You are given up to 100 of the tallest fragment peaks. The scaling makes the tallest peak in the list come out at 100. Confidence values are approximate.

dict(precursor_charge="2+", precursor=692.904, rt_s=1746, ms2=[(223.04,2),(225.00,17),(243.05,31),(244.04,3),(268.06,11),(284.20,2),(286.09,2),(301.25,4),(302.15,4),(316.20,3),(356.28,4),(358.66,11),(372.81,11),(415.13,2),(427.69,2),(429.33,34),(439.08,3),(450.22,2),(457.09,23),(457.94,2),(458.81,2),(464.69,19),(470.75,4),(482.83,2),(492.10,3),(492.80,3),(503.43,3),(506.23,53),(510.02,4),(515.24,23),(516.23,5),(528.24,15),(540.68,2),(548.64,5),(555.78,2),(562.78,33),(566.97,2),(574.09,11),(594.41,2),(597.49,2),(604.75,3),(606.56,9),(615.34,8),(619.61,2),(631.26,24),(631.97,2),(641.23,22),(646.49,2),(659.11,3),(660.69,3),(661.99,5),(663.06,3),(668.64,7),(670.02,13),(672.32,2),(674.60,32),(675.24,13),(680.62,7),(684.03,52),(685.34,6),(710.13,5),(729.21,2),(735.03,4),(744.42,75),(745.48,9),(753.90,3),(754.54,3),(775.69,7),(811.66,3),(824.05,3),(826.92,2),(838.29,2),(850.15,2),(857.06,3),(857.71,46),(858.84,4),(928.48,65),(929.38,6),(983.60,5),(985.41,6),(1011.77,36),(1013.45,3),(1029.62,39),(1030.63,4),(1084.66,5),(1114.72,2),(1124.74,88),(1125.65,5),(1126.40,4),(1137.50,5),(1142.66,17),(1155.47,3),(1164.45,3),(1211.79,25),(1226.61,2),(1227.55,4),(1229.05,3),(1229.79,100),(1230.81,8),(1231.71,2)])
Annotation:
* 243.05 = y2 +SH
* 356.28 = y3 +L
* 457.09 = y4 +T
* 528.24 = y5 +A
* 641.23 = y6 +L
* 754.54 = y7 +I
* 983.60 = y10 +TAG
* 1084.66 = y11 +T
* 301.25 = b1 +[TMT6plex]-A
* 503.43 = b3 +TT
* 574.09 = b4 +A
* 631.26 = b5 +G
* 744.42 = b6 +I
* 857.71 = b7 +L
* 928.48 = b8 +A
* 1029.62 = b9 +T
* 1142.66 = b10 +L
* 1229.79 = b11 +S
* 225.00 = y2-H2O
* 1124.74 = b10-H2O
* 1211.79 = b11-H2O
* 684.03 = parent-H2O 2+
* 457.94 = y4 isotope
* 745.48 = b6 isotope
* 858.84 = b7 isotope
* 929.38 = b8 isotope
* 1030.63 = b9 isotope
* 1125.65 = b10-H2O isotope
* 1230.81 = b11 isotope
Best candidate: [TMT6plex]-ATTAGILATLSH, near certain, 99%
Modified residues: a TMT 6/10/11-plex tag on the N-terminus; Elemental formula: C58[13C]4H106N15[15N]O19; Calculated mass: 1383.7925 Da; Explained intensity: 59%; Protein match: Ceramide transfer protein (CERT1, Q9Y5P4); Location: 250-261; Organism: Homo sapiens; Observed mass: 1383.793 Da; Peptide ends: one end was not made by the enzyme

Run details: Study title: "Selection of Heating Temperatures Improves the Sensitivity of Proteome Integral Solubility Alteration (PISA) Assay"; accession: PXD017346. The analysed material came from Homo sapiens. Experimental condition: material: cell line lysate. enzyme=trypsin. The mass spectrometer used was Orbitrap Fusion, with CID as the fragmentation method. MS2 resolution: low (0.5 m/z tolerance).